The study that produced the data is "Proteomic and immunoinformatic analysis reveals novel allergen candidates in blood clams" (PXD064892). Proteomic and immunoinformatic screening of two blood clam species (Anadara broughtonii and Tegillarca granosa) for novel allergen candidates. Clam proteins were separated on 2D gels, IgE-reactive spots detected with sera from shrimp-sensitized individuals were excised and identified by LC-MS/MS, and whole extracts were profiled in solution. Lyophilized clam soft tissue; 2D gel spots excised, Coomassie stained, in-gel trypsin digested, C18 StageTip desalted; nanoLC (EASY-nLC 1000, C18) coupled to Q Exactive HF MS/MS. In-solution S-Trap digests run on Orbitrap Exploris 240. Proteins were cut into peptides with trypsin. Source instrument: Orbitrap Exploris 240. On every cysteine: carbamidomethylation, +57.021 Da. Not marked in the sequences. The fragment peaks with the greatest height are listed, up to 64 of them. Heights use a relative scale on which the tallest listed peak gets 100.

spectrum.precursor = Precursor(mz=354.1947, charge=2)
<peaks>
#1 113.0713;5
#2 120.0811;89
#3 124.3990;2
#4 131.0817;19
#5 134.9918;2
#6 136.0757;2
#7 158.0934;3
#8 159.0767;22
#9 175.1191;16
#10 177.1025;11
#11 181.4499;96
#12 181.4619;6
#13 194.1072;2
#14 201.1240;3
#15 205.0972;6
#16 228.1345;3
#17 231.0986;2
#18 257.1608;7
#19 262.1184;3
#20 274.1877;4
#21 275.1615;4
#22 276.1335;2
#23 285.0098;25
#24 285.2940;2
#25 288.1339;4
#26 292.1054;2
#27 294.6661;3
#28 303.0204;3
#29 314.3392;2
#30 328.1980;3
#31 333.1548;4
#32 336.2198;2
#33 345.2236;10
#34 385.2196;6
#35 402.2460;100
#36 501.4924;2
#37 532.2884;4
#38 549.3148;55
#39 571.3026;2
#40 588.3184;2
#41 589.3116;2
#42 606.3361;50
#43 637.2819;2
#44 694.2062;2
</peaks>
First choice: TGFGAVR
Estimated confidence: 99%
Chemical formula: C31H50N10O9; Calculated monoisotopic mass: 706.3762 Da; Error: -1.9 ppm; Share of listed intensity explained: 71%; Bonds covered: 6 of 6; Observed mass: 706.375 Da; Peptide ends: one end was not made by the enzyme
Matched peaks:
mz,ion
402.25,y4
120.08,imm(F)
549.31,y5
606.34,y6
159.08,b2
131.08,a2
175.12,y1
177.10,int(GF-28)
345.22,y3
257.16,y2-17
385.22,y4-17
205.10,int(GF)
275.16,y5(2+)
274.19,y2
532.29,y5-17
333.15,int(GFGA)
288.13,b3-18
228.13,int(GAV)
328.20,y3-17
158.09,y1-17
262.12,int(GFG)
276.13,int(FGA)
589.31,y6-17